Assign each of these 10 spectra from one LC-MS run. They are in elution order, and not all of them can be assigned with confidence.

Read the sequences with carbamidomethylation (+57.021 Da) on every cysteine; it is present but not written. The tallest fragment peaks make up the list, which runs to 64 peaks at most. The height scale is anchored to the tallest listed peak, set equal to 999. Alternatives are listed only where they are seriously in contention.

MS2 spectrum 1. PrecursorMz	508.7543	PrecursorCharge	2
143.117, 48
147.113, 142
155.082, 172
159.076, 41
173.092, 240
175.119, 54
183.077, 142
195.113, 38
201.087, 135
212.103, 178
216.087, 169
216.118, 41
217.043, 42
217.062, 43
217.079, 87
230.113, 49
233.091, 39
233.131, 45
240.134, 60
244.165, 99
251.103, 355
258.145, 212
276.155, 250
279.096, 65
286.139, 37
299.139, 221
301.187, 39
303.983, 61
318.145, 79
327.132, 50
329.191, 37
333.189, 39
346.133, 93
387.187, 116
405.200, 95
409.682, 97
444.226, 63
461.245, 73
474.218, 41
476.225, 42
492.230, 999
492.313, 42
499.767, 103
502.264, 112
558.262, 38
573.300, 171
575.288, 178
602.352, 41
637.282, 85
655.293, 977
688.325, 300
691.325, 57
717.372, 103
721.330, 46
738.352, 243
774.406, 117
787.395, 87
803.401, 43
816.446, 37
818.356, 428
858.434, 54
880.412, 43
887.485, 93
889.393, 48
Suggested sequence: ASAVDAPTER
Probability: 0.90
Alternatives: none
Modified residues: none; Monoisotopic mass: 1015.4934 Da; Error: +0.6 ppm; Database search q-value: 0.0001; Protein match: AHNAK nucleoprotein 2 (AHNAK2, A0A3Q1MK97); Order taken from the database: A1-S2, P7-E9
Ion assignments: 159.076 is b2 | 175.119 is y1 | 212.103 is b3-H2O | 230.113 is b3 | 502.264 is y4 | 573.300 is y5 | 688.325 is y6 | 787.395 is y7 | 858.434 is y8
Another precursor seems to contribute: EAYYSEEK (2+), giving 147.113 is y1 | 201.087 is b2 | 276.155 is y2 | 405.200 is y3 | 492.230 is y4 | 655.293 is y5 | 818.356 is y6 | 889.393 is y7

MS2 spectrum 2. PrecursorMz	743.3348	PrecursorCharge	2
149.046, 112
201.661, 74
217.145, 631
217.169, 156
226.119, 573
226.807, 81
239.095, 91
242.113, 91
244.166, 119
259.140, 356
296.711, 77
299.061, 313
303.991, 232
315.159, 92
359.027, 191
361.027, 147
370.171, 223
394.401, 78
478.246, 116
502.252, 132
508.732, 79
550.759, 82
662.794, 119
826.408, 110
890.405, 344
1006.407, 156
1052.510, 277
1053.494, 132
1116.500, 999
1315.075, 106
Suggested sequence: SGPQPEPEADGVM[+15.9949]R
Probability: 0.90
Alternatives: none
Modified residues: oxidation on M13; Monoisotopic mass: 1484.6566 Da; Error: -1.0 ppm; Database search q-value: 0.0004; Protein match: Riboflavin kinase (RFK, F6R223); Order taken from the database: S1-P3, P5-E6, P7-D10, G11-R14
Ion assignments: 242.113 is b3 | 370.171 is b4 | 478.246 is y4 | 662.794 is y12-NH3 2+ | 826.408 is y8-CH4SO | 890.405 is y8 | 1116.500 is y10

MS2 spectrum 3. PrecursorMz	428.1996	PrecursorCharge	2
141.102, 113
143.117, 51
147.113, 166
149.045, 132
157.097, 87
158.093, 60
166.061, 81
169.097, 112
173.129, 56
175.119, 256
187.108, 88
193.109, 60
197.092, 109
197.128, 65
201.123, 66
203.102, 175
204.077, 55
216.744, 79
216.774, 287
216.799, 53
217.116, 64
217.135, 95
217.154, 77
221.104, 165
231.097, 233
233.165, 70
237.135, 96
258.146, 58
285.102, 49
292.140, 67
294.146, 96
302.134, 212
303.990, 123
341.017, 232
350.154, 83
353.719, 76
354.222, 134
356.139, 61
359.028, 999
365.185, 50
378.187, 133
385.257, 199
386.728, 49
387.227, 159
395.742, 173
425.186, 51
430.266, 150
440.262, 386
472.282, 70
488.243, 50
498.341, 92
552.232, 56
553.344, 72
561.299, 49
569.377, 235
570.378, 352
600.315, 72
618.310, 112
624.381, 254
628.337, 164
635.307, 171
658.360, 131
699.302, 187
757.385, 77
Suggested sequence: GVFEEM[+15.9949]K
Probability: 0.90
Alternatives: none
Modified residues: oxidation on M6; Monoisotopic mass: 854.3844 Da; Error: +0.3 ppm; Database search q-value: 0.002; Protein match: ADAM metallopeptidase domain 23 (ADAM23, A4FUX7); Order taken from the database: G1-V2
Ion assignments: 147.113 is y1 | 157.097 is b2 | 294.146 is y2 | 350.154 is y5 2+ | 552.232 is y4 | 635.307 is y5-CH4SO | 699.302 is y5
Another precursor seems to contribute: M[+15.9949]HAIPLR (2+), giving 175.119 is y1 | 285.102 is b2 | 356.139 is b3 | 385.257 is y3 | 498.341 is y4 | 569.377 is y5

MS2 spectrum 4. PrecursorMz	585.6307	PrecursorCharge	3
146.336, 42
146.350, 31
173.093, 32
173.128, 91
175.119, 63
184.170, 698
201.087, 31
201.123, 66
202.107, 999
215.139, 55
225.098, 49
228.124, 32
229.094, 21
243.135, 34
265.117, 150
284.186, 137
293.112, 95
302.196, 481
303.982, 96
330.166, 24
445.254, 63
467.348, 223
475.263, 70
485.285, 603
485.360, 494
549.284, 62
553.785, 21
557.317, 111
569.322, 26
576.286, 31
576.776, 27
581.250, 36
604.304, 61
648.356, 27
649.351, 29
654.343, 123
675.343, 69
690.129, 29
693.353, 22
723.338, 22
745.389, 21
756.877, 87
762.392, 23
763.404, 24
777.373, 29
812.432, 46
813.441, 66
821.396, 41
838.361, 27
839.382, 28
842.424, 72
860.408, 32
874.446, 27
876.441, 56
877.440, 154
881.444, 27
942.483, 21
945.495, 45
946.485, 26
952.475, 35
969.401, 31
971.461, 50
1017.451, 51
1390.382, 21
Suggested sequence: LEQARGPEAQAESAAAR
Probability: 0.90
Alternatives: none
Modified residues: none; Monoisotopic mass: 1753.8707 Da; Error: -0.3 ppm; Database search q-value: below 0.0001; Protein match: Pro-opiomelanocortin (POMC, P01190); Order taken from the database: Q3-E8, S13-A16
Ion assignments: 175.119 is y1 | 215.139 is a2 | 243.135 is b2 | 475.263 is y5 | 576.286 is b11 2+ | 604.304 is y6 | 675.343 is y7 | 756.877 is y15 2+ | 821.396 is y16 2+ | 874.446 is y9 | 881.444 is b8 | 952.475 is b9
Another precursor seems to contribute: SLESTPPEPSK (2+), giving 201.123 is b2 | 330.166 is b3 | 654.343 is y6 | 842.424 is y8 | 971.461 is y9

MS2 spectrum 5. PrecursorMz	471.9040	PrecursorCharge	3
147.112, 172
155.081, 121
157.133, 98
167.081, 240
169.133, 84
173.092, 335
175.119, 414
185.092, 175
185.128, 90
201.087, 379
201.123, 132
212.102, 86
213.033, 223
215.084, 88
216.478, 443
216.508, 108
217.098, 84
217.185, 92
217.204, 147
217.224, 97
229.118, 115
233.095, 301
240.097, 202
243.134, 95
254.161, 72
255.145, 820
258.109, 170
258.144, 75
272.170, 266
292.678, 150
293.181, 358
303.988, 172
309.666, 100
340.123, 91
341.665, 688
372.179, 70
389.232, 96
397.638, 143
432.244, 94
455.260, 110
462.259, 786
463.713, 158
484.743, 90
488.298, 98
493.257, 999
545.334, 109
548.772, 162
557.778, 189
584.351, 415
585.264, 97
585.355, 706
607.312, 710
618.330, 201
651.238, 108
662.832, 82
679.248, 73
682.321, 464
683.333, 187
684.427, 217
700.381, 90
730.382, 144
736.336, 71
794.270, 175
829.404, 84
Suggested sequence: AEVEPGELERER
Probability: 0.90
Alternatives: none
Modified residues: none; Monoisotopic mass: 1412.6896 Da; Error: +0.4 ppm; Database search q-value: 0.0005; Order taken from the database: A1-E2, P5-E11
Ion assignments: 173.092 is a2 | 175.119 is y1 | 201.087 is b2 | 372.179 is int(ELE) | 484.743 is y8-NH3 2+ | 493.257 is y8 2+ | 548.772 is y9-H2O 2+ | 557.778 is y9 2+ | 607.312 is y10 2+ | 662.832 is y11-H2O 2+

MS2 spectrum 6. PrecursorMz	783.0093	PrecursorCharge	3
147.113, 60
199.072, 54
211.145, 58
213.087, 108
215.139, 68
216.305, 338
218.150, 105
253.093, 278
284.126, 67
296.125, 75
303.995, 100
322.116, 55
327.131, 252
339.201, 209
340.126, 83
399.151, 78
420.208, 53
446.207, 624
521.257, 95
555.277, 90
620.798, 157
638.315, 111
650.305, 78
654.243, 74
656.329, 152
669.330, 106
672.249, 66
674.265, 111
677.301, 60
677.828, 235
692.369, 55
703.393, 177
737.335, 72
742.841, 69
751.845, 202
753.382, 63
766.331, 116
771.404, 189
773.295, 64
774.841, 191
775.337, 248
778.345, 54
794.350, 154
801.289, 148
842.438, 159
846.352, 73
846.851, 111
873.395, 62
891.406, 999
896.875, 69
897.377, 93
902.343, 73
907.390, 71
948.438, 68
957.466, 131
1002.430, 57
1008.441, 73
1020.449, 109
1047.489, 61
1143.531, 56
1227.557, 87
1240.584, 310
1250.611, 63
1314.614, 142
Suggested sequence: ESPLQTPADDGSEEPGSETSDAK
Probability: 0.99
Alternatives: none
Modified residues: none; Monoisotopic mass: 2345.9983 Da; Error: +3.3 ppm; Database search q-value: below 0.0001; Protein match: Microtubule-associated protein tau (MAPT, P29172); Order taken from the database: E1-Q5, A8-E13, S20-D21
Ion assignments: 147.113 is y1 | 199.072 is b2-H2O | 218.150 is y2 | 284.126 is int(PAD) | 296.125 is b3-H2O | 339.201 is int(PLQ) | 399.151 is int(PADD) | 420.208 is y4 | 446.207 is y9 2+ | 521.257 is y5 | 555.277 is b5 | 638.315 is b6-H2O | 650.305 is y6 | 656.329 is b6 | 737.335 is y7 | 753.382 is b7 | 794.350 is y8 | 846.352 is y17 2+ | 846.851 is y17 2+ iso1 | 873.395 is y9-H2O | 891.406 is y9 | 896.875 is y18 2+ | 897.377 is y18 2+ iso1 | 1002.430 is y10-H2O | 1008.441 is y20-H2O 2+ | 1020.449 is y10

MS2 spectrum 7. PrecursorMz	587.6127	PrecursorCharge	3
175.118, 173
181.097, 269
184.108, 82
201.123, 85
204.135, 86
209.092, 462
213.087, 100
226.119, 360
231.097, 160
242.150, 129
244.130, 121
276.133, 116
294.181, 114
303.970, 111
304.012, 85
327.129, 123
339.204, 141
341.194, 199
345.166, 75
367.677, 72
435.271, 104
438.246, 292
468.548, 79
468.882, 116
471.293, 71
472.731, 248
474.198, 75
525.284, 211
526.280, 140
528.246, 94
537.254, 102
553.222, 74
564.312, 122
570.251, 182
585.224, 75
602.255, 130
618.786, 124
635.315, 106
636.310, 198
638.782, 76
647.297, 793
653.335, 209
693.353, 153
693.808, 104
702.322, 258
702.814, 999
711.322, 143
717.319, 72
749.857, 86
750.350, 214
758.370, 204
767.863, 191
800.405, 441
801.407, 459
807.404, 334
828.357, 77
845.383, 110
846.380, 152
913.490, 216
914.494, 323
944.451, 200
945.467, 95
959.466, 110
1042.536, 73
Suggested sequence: EPIQGYEHNEEFLR
Probability: 0.99
Alternatives: none
Modified residues: none; Monoisotopic mass: 1759.8166 Da; Error: -0.2 ppm; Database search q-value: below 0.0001; Protein match: Multifunctional methyltransferase subunit TRM112-like protein (TRMT112, Q2KIA2); Order taken from the database: E1-P2, F12-L13
Ion assignments: 175.118 is y1 | 209.092 is b2-H2O | 339.204 is int(PIQ) | 435.271 is y3 | 472.731 is y7 2+ | 528.246 is y8-H2O 2+ | 537.254 is y8 2+ | 564.312 is y4 | 618.786 is y9 2+ | 638.782 is y10-NH3 2+ | 647.297 is y10 2+ | 693.353 is y5 | 702.322 is y11-H2O 2+ | 702.814 is y11-NH3 2+ | 711.322 is y11 2+ | 767.863 is y12 2+ | 807.404 is y6 | 944.451 is y7
Another precursor seems to contribute: DKPDNFQLFQSPHGK (3+), giving 204.135 is y2 | 244.130 is b2 | 341.194 is y3 | 438.246 is y4 | 570.251 is b5 | 653.335 is y6 | 717.319 is b6 | 800.405 is y7 | 913.490 is y8

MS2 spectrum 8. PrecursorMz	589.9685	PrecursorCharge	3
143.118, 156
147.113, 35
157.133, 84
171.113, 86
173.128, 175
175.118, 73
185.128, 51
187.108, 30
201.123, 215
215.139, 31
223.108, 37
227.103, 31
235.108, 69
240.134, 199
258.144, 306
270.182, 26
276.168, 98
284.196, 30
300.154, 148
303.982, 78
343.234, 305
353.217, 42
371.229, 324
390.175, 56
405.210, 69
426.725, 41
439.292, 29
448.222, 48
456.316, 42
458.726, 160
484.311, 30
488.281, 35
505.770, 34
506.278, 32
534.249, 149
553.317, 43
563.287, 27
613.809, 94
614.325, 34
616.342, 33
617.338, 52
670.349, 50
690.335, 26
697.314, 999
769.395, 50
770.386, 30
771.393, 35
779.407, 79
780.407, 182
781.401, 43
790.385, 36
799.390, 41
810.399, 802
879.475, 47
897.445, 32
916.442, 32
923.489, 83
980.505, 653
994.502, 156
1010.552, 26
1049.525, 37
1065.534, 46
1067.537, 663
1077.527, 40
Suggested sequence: AVEELTDLQTDHQLR
Probability: 0.90
Alternatives: none
Modified residues: none; Monoisotopic mass: 1766.8799 Da; Error: +2.1 ppm; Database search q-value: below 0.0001; Protein match: Cilia- and flagella-associated protein 418 (CFAP418, E1BC52); Order taken from the database: A1-V2, T10-D11, H12-L14
Ion assignments: 143.118 is a2 | 171.113 is b2 | 175.118 is y1 | 300.154 is b3 | 505.770 is y8 2+ | 553.317 is y4 | 563.287 is y9 2+ | 613.809 is y10 2+ | 670.349 is y11 2+ | 769.395 is y6 | 790.385 is y13-H2O 2+ | 799.390 is y13 2+ | 897.445 is y7
Another precursor seems to contribute: ISGLIYEETR (2+), giving 201.123 is b2 | 258.144 is b3 | 371.229 is b4 | 405.210 is y3 | 484.311 is b5 | 534.249 is y4 | 697.314 is y5 | 810.399 is y6 | 980.505 is y8 | 1067.537 is y9

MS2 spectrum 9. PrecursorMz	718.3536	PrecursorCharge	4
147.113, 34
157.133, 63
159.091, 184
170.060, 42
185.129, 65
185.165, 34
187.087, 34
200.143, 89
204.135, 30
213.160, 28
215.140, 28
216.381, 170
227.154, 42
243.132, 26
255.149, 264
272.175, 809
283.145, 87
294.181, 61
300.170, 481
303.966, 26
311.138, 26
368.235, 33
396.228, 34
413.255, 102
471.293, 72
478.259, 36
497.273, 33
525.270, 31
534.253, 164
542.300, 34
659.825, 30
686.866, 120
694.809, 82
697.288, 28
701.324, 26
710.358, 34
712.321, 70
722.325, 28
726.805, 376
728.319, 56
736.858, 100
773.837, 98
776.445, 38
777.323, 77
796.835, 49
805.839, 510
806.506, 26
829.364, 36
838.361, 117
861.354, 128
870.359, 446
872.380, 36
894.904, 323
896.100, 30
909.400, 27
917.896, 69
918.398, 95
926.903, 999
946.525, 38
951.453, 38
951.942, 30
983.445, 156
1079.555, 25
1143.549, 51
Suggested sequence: LAAAEQYHQILCPGPSQDDPAHPLNK
Probability: 0.60
Alternatives: none
Ion assignments: 147.113 is y1 | 157.133 is a2 | 185.129 is b2 | 471.293 is y4 | 659.825 is y12 2+ | 736.858 is y14 2+ | 776.445 is y7 | 896.100 is y24 3+
Another precursor seems to contribute: WLLEGTPSSASEGDEDM[+15.9949]RR (3+), giving 300.170 is b2 | 413.255 is b3 | 478.259 is y3 | 542.300 is b4 | 722.325 is y5

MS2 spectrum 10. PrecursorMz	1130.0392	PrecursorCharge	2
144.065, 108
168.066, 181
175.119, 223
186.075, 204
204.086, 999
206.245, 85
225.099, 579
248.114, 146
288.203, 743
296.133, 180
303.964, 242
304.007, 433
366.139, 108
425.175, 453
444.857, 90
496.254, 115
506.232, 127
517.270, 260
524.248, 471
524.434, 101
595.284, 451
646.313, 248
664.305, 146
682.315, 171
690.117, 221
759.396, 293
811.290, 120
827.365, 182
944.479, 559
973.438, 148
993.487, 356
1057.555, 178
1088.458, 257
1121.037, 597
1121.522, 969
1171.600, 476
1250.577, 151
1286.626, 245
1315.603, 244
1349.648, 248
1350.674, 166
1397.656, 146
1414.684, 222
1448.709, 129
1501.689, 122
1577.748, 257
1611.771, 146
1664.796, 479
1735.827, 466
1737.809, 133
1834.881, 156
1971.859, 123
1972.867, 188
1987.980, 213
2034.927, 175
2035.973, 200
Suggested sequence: HSAEVASYQDNIGQLENDLR
Probability: 0.99
Alternatives: none
Modified residues: none; Monoisotopic mass: 2258.0564 Da; Error: +3.3 ppm; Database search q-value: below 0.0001; Protein match: Alpha-internexin (INA, Q08DH7); Order taken from the database: H1-S2, G13-Q14, N17-D18
Ion assignments: 175.119 is y1 | 225.099 is b2 | 288.203 is y2 | 296.133 is b3 | 425.175 is b4 | 506.232 is b5-H2O | 517.270 is y4 | 524.248 is b5 | 595.284 is b6 | 646.313 is y5 | 664.305 is b7-H2O | 682.315 is b7 | 759.396 is y6 | 827.365 is b8-H2O | 944.479 is y8 | 973.438 is b9 | 1057.555 is y9 | 1088.458 is b10 | 1121.037 is parent-H2O 2+ | 1121.522 is parent-NH3 2+ | 1171.600 is y10 | 1286.626 is y11 | 1315.603 is b12 | 1397.656 is y12-NH3 | 1414.684 is y12 | 1577.748 is y13 | 1664.796 is y14 | 1735.827 is y15 | 1834.881 is y16 | 1971.859 is b18 | 1972.867 is b18 iso1

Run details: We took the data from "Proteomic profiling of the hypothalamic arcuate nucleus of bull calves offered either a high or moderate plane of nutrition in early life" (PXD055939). Sample source (organism): Bos taurus. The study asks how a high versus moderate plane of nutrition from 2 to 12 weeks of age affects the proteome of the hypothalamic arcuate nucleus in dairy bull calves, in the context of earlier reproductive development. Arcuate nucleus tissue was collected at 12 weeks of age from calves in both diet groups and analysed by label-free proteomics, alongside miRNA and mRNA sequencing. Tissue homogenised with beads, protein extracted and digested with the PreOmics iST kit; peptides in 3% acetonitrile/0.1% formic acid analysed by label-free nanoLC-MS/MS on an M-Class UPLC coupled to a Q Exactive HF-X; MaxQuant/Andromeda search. The proteins were cleaved with trypsin. Precursors were fragmented using HCD.